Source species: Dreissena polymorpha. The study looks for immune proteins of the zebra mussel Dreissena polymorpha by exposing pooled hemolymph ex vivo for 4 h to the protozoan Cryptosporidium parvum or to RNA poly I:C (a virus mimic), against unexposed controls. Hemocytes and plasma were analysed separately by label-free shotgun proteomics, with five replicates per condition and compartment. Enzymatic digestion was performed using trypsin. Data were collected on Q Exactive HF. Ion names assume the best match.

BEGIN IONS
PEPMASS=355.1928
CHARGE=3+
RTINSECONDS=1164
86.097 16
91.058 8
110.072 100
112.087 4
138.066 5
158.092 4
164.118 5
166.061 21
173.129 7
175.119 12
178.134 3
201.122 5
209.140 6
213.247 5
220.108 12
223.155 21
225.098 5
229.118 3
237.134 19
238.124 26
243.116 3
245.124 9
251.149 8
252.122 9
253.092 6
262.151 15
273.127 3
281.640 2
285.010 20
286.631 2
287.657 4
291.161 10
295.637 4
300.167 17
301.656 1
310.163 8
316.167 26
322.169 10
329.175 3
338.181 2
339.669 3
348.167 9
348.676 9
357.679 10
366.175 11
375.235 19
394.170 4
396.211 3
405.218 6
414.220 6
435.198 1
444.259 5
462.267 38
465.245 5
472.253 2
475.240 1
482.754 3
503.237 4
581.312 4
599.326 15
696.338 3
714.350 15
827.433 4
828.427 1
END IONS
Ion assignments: 110.07: imm(H), 462.27: y_4, 223.16: internal HI-CO, 237.13: b_2, 375.24: y_3, 300.17: y_5 2+, 86.10: imm(L/I), 714.35: y_6, 599.33: y_5, 262.15: y_2, 175.12: y_1, 366.18: internal HID, 291.16: y_5-H2O 2+, 322.17: y_8 3+, 357.68: y_6 2+, 245.12: y_2-NH3, 348.68: y_6-H2O 2+, 251.15: internal HI, 173.13: internal SL-CO, 405.22: y_7-H2O 2+, 209.14: a_2, 253.09: internal DH, 414.22: y_7 2+, 444.26: y_4-H2O, 201.12: internal SL, 225.10: internal HS, 465.25: b_4, 158.09: y_1-NH3, 112.09: imm(R-NH3), 581.31: y_5-H2O, 503.24: internal HIDH, 827.43: y_7, 696.34: y_6-H2O, 482.75: y_8 2+, 229.12: internal ID, 338.18: internal HSL, 301.66: b_5 2+
Sequences that fit: {"VHIDHSLSR": "99%"}
Mods: none | Molecular formula: C45H74N16O14 | Calculated mass: 1062.5570 Da | Precursor error: -0.4 ppm | Stretches of unproven order: none